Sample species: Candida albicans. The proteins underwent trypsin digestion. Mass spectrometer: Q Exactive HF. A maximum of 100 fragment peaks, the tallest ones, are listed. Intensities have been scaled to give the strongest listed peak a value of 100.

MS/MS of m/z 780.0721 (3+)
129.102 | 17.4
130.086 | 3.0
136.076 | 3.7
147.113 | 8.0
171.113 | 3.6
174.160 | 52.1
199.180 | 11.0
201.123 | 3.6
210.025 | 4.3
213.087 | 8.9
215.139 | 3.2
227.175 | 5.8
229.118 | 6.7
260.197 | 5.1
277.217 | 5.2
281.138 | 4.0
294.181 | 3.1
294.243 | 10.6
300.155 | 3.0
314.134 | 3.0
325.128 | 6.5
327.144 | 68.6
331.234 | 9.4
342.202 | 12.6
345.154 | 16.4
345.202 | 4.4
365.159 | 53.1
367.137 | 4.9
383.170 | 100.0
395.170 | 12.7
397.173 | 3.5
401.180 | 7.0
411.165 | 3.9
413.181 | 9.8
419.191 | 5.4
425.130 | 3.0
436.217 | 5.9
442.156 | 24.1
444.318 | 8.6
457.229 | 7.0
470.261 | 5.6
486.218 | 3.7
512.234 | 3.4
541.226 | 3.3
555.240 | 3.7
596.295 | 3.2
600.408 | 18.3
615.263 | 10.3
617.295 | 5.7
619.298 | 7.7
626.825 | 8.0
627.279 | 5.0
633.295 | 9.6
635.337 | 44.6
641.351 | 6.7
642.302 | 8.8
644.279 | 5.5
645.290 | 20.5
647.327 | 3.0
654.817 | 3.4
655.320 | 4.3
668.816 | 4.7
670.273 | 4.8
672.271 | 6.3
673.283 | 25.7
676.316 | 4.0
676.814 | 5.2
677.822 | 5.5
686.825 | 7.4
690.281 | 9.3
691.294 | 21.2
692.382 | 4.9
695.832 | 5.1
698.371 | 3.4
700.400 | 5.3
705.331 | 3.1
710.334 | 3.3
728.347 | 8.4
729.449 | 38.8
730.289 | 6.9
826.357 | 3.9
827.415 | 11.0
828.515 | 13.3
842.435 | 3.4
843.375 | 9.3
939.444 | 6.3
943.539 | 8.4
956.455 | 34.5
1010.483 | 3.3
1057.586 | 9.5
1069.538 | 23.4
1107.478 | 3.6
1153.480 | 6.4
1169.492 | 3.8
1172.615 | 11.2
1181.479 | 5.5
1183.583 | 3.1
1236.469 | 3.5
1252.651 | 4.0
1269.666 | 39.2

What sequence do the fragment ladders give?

The neutral mass is 2337.194 Da for the 3+ precursor at m/z 780.0721.

y series read C-terminus first; origin at water plus a proton (19.018):
y1 147.113: +128.095 = K
y2 260.197: +113.084 = L/I
y3 331.234: +71.037 = A
y4 444.318: +113.084 = L/I
y? 600.408: +156.090 = possibly R, or G + V
y? 729.449: +129.041 = E
y? 828.515: +99.066 = V
y? 943.539: +115.024 = D
y? 1057.586: +114.047 = N
y? 1172.615: +115.029 = D
y? 1269.666: +97.051 = P
End of the y ladder to MH+: 1068.54 = a stretch of undetermined residues

The b ladder begins at 1.007 (a proton) and is read from the N-terminus:
b2 227.175: +226.168 = possibly L/I + L/I
b3 342.202: +115.027 = D
b? 641.351: +299.149 = possibly L/I + W
b? 698.371: +57.020 = G
b? 827.415: +129.044 = E
b? 956.455: +129.040 = E
b? 1069.538: +113.083 = L/I

These steps get as far as [226.168]D[299.149]GEELPDNDVE[156.090]LALK, leaving the gaps open. Mass does not tell L from I, so L stands for either.

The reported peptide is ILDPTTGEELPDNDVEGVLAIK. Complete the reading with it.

226.168: IL, 226.168 by calculation
299.149: PTT, 299.148 by calculation
156.090: GV, 156.090 by calculation
The peptide's calculated mass is 2337.195 Da.

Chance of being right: 99%
Identified fragments: [(635.34, "y12++"), (1269.67, "y12"), (729.45, "y7"), (956.46, "b9"), (442.16, "PDND internal"), (1069.54, "b10"), (600.41, "y6"), (129.10, "y1-H2O"), (828.52, "y8"), (342.20, "b3"), (1172.62, "y11"), (827.42, "b8"), (199.18, "a2"), (615.26, "PTTGEE internal"), (1057.59, "y10"), (331.23, "y3"), (444.32, "y4"), (943.54, "y9"), (626.83, "y12-NH3++"), (147.11, "y1"), (641.35, "b6"), (227.18, "b2"), (260.20, "y2"), (1252.65, "y12-NH3"), (486.22, "PTTGE internal"), (698.37, "b7"), (541.23, "PDNDV internal"), (300.16, "PTT internal"), (314.13, "DPT internal"), (130.09, "y1-NH3")]